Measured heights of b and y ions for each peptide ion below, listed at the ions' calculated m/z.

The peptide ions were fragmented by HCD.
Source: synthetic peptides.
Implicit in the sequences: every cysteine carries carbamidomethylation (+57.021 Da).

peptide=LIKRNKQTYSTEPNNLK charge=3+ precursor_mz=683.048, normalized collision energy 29
peak 147.1128 0.300 <y1>
peak 227.1754 0.130 <b2>
peak 260.1969 0.130 <y2>
peak 374.2398 0.060 <y3>
peak 377.2583 0.150 <b6²⁺>
peak 441.2876 0.540 <b7²⁺>
peak 488.2827 0.050 <y4>
peak 491.8115 0.510 <b8²⁺>
peak 511.3715 0.040 <b4>
peak 573.3431 1.000 <b9²⁺>
peak 585.3355 0.960 <y5>
peak 616.8591 0.420 <b10²⁺>
peak 625.4144 0.050 <b5>
peak 667.3830 0.230 <b11²⁺>
peak 714.3781 0.240 <y6>
peak 731.9042 0.930 <b12²⁺>
peak 753.5094 0.250 <b6>
peak 815.4258 0.350 <y7>
peak 837.4521 0.300 <b14²⁺>
peak 846.9368 0.100 <y14²⁺>
peak 881.5679 0.100 <b7>
peak 894.4736 0.600 <b15²⁺>
peak 902.4578 0.950 <y8>
peak 910.9843 0.440 <y15²⁺>
peak 951.0156 0.220 <b16²⁺>
peak 967.5264 0.040 <y16²⁺>
peak 1065.5211 0.360 <y9>
peak 1166.5688 0.290 <y10>
peak 1462.8013 0.040 <b12>

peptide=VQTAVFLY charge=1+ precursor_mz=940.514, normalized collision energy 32
peak 228.1343 0.903 <b2>
peak 295.1652 0.183 <y2>
peak 329.1819 0.602 <b3>
peak 400.2191 1.000 <b4>
peak 499.2875 0.290 <b5>
peak 646.3559 0.194 <b6>

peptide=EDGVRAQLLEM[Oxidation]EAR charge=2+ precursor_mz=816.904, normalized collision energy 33
peak 175.1190 0.261 <y1>
peak 246.1561 0.696 <y2>
peak 302.0983 0.087 <b3>
peak 375.1987 0.043 <y3>
peak 522.2341 0.087 <y4>
peak 557.2678 0.087 <b5>
peak 694.8694 1.000 <y12²⁺>
peak 752.3828 0.130 <y13²⁺>
peak 764.3607 0.043 <y6>
peak 869.4476 0.043 <b8>
peak 982.5316 0.087 <b9>
peak 1076.5405 0.043 <y9>
peak 1111.5742 0.174 <b10>
peak 1387.6522 0.043 <b12>

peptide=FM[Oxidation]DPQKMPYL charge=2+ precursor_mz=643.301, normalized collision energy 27
peak 132.1019 0.180 <y1>
peak 295.1111 0.370 <b2>
peak 295.1652 0.140 <y2>
peak 392.2180 0.860 <y3>
peak 410.1380 0.450 <b3>
peak 447.6960 0.120 <b7²⁺>
peak 496.2224 0.420 <b8²⁺>
peak 523.2585 0.190 <y4>
peak 577.7541 0.170 <b9²⁺>
peak 635.2494 0.150 <b5>
peak 651.3535 0.150 <y5>
peak 763.3444 0.240 <b6>
peak 876.4648 0.390 <y7>
peak 894.3848 1.000 <b7>
peak 991.4918 0.440 <y8>
peak 1154.5009 0.160 <b9>

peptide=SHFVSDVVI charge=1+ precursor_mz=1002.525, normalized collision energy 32
peak 225.0982 0.680 <b2>
peak 372.1666 1.000 <b3>
peak 471.2350 0.310 <b4>
peak 558.2671 0.070 <b5>
peak 673.2940 0.540 <b6>
peak 772.3624 0.370 <b7>
peak 871.4308 0.130 <b8>

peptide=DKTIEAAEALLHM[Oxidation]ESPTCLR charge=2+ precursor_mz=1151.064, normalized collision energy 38
peak 175.1190 0.587 <y1>
peak 244.1292 0.826 <b2>
peak 288.2030 0.185 <y2>
peak 345.1768 0.804 <b3>
peak 448.2337 0.130 <y3>
peak 458.2609 0.185 <b4>
peak 549.2814 0.065 <y4>
peak 587.3035 0.174 <b5>
peak 646.3341 0.663 <y5>
peak 658.3406 0.196 <b6>
peak 729.3777 0.130 <b7>
peak 733.3661 1.000 <y6>
peak 858.4203 0.120 <b8>
peak 862.4088 0.478 <y7>
peak 929.4575 0.163 <b9>
peak 1009.4442 0.141 <y8>
peak 1042.5415 0.120 <b10>
peak 1146.5031 0.141 <y9>

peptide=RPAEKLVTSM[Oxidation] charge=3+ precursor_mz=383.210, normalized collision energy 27
peak 166.0532 1.000 <y1>
peak 227.6241 0.010 <b4²⁺>
peak 253.0853 0.350 <y2>
peak 254.1611 0.130 <b2>
peak 291.6715 0.030 <b5²⁺>
peak 325.1983 0.250 <b3>
peak 348.2136 0.300 <b6²⁺>
peak 354.1329 0.140 <y3>
peak 397.7478 0.340 <b7²⁺>
peak 448.2716 0.180 <b8²⁺>
peak 453.2014 0.020 <y4>
peak 454.2408 0.650 <b4>
peak 491.7876 0.200 <b9²⁺>
peak 582.3358 0.470 <b5>
peak 694.3804 0.020 <y6>
peak 695.4199 0.170 <b6>
peak 794.4883 0.060 <b7>

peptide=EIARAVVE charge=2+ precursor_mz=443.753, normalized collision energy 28
peak 148.0604 1.000 <y1>
peak 243.1339 0.048 <b2>
peak 247.1288 0.446 <y2>
peak 320.6925 0.024 <b6²⁺>
peak 470.2722 0.048 <b4>
peak 541.3093 0.096 <b5>
peak 573.3355 0.072 <y5>
peak 640.3777 0.663 <b6>
peak 644.3726 0.723 <y6>
peak 739.4461 0.458 <b7>

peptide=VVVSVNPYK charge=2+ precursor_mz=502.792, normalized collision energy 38
peak 147.1128 0.120 <y1>
peak 199.1441 0.490 <b2>
peak 298.2125 0.020 <b3>
peak 310.1761 0.210 <y2>
peak 385.2445 0.010 <b4>
peak 407.2289 1.000 <y3>
peak 521.2719 0.240 <y4>
peak 620.3402 0.090 <y5>
peak 707.3723 0.360 <y6>
peak 806.4407 0.440 <y7>
peak 905.5091 0.060 <y8>

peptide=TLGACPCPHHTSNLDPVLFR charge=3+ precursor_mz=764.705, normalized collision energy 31
peak 175.1190 0.120 <y1>
peak 215.1390 0.360 <b2>
peak 272.1605 0.210 <b3>
peak 316.2000 0.030 <y5²⁺>
peak 322.1874 0.030 <y2>
peak 343.1976 0.090 <b4>
peak 435.2714 0.040 <y3>
peak 503.2282 0.020 <b5>
peak 631.3926 1.000 <y5>
peak 649.8462 0.080 <y11²⁺>
peak 718.3757 0.060 <y12²⁺>
peak 746.4196 0.070 <y6>
peak 766.9020 0.200 <y13²⁺>
peak 846.9174 0.030 <y14²⁺>
peak 859.5036 0.020 <y7>
peak 895.4438 0.390 <y15²⁺>
peak 973.5466 0.040 <y8>
peak 975.4591 0.120 <y16²⁺>
peak 1010.9777 0.060 <y17²⁺>
peak 1039.4884 0.450 <y18²⁺>
peak 1060.5786 0.090 <y9>
peak 1161.6262 0.120 <y10>
peak 1298.6852 0.110 <y11>
peak 1319.5620 0.030 <b12>
peak 1435.7440 0.010 <y12>
peak 1532.7969 0.060 <y13>

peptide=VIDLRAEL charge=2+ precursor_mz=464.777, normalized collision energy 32
peak 132.1019 0.030 <y1>
peak 213.1598 0.060 <b2>
peak 328.1867 0.020 <b3>
peak 488.2827 0.060 <y4>
peak 601.3668 0.370 <y5>
peak 716.3937 1.000 <y6>
peak 797.4516 0.030 <b7>
peak 829.4778 0.190 <y7>

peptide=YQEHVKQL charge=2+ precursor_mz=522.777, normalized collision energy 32
peak 132.1019 0.714 <y1>
peak 260.1605 0.250 <y2>
peak 292.1292 0.929 <b2>
peak 388.2554 0.428 <y3>
peak 457.2299 0.428 <b7²⁺>
peak 558.2307 0.536 <b4>
peak 624.3828 0.357 <y5>
peak 657.2991 0.750 <b5>
peak 753.4254 1.000 <y6>
peak 785.3940 0.536 <b6>

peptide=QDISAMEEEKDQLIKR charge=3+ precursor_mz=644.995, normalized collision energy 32
peak 175.1190 0.396 <y1>
peak 244.0928 0.333 <b2>
peak 303.2139 0.146 <y2>
peak 357.1768 0.125 <b3>
peak 386.7374 0.042 <y6²⁺>
peak 416.2980 0.188 <y3>
peak 450.7849 0.083 <y7²⁺>
peak 515.3062 0.104 <y8²⁺>
peak 529.3820 0.104 <y4>
peak 579.8275 0.167 <y9²⁺>
peak 644.3488 0.292 <y10²⁺>
peak 657.4406 0.188 <y5>
peak 709.8690 0.604 <y11²⁺>
peak 745.3876 0.542 <y12²⁺>
peak 772.4676 0.250 <y6>
peak 788.9036 1.000 <y13²⁺>
peak 845.4456 0.375 <y14²⁺>
peak 900.5625 0.146 <y7>
peak 902.9591 0.104 <y15²⁺>
peak 1029.6051 0.083 <y8>
peak 1158.6477 0.083 <y9>